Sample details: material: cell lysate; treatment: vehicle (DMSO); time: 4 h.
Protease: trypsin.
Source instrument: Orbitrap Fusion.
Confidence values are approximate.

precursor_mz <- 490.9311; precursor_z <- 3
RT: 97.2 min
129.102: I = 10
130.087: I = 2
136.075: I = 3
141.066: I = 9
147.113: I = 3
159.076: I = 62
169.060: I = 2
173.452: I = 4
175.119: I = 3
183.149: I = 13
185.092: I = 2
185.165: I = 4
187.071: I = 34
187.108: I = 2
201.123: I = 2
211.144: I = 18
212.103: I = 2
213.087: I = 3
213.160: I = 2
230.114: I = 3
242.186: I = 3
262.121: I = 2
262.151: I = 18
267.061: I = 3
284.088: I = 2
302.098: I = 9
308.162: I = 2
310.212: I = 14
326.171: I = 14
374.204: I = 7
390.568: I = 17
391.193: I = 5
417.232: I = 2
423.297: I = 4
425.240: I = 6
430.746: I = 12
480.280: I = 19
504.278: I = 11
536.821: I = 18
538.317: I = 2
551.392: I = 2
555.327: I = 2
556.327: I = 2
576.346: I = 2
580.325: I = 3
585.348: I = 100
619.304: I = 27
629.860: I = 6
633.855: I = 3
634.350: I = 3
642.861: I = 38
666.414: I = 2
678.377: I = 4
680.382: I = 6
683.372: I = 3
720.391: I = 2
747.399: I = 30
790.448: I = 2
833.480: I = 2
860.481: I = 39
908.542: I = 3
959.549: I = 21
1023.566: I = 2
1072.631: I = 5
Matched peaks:
m/z 159.076: a2
m/z 169.060: b2-H2O
m/z 175.119: y1
m/z 183.149: internal PL-CO
m/z 185.092: internal DP-CO
m/z 185.165: internal LV-CO
m/z 187.071: b2
m/z 211.144: internal PL
m/z 213.087: internal DP
m/z 213.160: internal LV
m/z 242.186: internal LK
m/z 262.151: y2
m/z 284.088: b3-H2O
m/z 302.098: b3
m/z 310.212: internal PLV
m/z 326.171: internal DPL
m/z 374.204: y6++
m/z 390.568: y10+++
m/z 391.193: y3
m/z 423.297: internal PLVL
m/z 425.240: internal DPLV
m/z 430.746: y7++
m/z 480.280: y8++
m/z 504.278: y4
m/z 536.821: y9++
m/z 551.392: internal PLVLK
m/z 576.346: y10-H2O++
m/z 585.348: y10++
m/z 619.304: y5
m/z 633.855: y11-H2O++
m/z 634.350: y11-NH3++
m/z 642.861: y11++
m/z 666.414: internal PLVLKD
m/z 678.377: y12++
m/z 747.399: y6
m/z 860.481: y7
m/z 959.549: y8
m/z 1072.631: y9
Candidate sequences:
  DADPLVLKDLESR | almost certain
Calculated mass: 1469.7726 Da
Precursor error: -0.7 ppm
Protein: Isoleucine--tRNA ligase (ileS, A0AA41FHS6)
Taxon: Enterocloster citroniae
Precursor neutral mass: 1469.771 Da